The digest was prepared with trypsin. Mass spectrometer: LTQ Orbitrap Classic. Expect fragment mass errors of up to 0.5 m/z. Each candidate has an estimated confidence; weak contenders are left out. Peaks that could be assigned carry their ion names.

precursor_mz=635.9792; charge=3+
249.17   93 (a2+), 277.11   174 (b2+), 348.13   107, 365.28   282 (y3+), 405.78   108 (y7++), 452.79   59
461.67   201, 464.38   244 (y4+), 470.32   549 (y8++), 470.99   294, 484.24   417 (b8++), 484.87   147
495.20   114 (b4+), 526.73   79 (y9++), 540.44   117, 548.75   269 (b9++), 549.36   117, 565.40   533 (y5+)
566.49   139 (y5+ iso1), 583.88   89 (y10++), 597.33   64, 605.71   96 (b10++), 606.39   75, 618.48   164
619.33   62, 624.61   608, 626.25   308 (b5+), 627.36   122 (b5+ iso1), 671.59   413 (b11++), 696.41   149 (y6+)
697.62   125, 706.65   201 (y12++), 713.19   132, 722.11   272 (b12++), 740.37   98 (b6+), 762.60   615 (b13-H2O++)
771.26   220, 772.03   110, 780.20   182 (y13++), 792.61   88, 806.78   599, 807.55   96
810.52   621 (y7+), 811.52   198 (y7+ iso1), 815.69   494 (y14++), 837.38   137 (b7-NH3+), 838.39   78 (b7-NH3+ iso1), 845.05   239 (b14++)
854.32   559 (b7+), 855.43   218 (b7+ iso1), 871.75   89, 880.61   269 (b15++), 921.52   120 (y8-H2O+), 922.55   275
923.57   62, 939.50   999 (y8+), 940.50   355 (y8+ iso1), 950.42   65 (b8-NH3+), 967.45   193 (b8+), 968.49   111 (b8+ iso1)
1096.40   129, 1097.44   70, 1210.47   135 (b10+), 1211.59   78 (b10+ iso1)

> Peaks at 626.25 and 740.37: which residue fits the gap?
The spacing of 114.12 matches asparagine (N), whose residue mass is 114.04.

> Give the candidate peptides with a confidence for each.
YLAFMNNIENMTVFAK (very strong)